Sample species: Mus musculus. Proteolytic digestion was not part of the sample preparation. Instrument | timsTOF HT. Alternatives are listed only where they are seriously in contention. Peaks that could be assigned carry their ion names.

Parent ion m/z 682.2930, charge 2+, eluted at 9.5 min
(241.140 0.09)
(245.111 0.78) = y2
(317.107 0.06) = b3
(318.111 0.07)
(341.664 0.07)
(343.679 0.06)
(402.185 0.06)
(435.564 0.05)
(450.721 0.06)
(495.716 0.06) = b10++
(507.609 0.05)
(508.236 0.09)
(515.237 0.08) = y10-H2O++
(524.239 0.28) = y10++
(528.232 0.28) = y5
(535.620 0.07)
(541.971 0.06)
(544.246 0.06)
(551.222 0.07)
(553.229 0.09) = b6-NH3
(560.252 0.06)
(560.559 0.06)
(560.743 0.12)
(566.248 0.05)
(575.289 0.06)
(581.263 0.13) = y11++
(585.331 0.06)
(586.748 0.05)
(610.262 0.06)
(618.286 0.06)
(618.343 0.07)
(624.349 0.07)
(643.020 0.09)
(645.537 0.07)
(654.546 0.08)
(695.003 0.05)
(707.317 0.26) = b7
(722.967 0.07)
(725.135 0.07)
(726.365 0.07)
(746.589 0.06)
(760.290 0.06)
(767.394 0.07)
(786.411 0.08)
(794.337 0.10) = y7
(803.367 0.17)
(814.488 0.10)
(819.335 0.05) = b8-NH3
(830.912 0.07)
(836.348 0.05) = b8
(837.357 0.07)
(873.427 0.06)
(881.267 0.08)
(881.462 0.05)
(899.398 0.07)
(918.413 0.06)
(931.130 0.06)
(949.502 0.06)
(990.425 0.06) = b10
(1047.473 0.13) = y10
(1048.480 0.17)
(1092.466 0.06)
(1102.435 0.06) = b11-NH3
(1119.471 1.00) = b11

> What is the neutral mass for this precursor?
A neutral mass of 1362.571 Da follows from (m/z − 1.00728) × 2.

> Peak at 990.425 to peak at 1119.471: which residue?
For a gap of 129.046, the match is glutamate (E), with residue mass 129.043.

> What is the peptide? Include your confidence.
SDNPGVHEPGEPE, probability 99%

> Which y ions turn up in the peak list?
y2, y5, y7, y10 and y11.

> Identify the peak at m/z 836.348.
m/z 836.348 is due to b8, that is, the first 8 residues (SDNPGVHE), charge 1+.

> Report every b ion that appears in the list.
b3, b7, b8, b10 and b11.

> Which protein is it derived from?
Carboxypeptidase D (Cpd, O89001), residues 543 to 555; number of other genes with the same peptide: 1.